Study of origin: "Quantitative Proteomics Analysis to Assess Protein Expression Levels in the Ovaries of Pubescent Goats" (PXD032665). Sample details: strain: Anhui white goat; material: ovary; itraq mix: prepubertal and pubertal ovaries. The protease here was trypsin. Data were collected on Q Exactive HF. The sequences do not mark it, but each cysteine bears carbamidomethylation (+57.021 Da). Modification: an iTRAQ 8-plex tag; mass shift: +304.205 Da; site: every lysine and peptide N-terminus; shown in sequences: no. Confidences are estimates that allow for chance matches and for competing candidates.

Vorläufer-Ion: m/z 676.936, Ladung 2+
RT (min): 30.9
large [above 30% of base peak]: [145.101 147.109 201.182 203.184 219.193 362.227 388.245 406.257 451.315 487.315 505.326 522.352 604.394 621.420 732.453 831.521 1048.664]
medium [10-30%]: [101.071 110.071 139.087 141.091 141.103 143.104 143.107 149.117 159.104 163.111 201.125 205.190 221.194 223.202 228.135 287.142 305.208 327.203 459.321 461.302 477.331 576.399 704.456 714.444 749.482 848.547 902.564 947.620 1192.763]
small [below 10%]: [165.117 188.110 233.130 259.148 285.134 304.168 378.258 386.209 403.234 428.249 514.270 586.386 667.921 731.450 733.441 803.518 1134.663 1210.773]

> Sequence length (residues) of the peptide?
Number of residues: 7.

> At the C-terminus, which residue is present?
That is lysine (K).

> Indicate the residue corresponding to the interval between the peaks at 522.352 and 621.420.
Gap 99.068: valine (V), residue mass 99.068.

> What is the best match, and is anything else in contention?
TVVQVAK, confident, 99%

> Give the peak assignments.
Q immonium	101.071
internal VQ	228.135
whole tag	305.208
internal VVQ	327.203
b1	406.257
y1	451.315
a2	477.331
b2-H2O	487.315
b2	505.326
y2	522.352
a3	576.399
b3-H2O	586.386
b3	604.394
y3	621.420
a4	704.456
b4-H2O	714.444
b4	732.453
y4	749.482
b5	831.521
y5	848.547
b6	902.564
y6	947.620

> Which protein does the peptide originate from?
Chitinase domain containing 1 (A0A8C2S7E6), residues 425 to 431 (shared; other genes: 3).

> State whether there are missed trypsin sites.
None present.

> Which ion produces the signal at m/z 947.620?
Ion y6 is the peak at m/z 947.620: the last 6 residues (VVQVAK), charge 1+.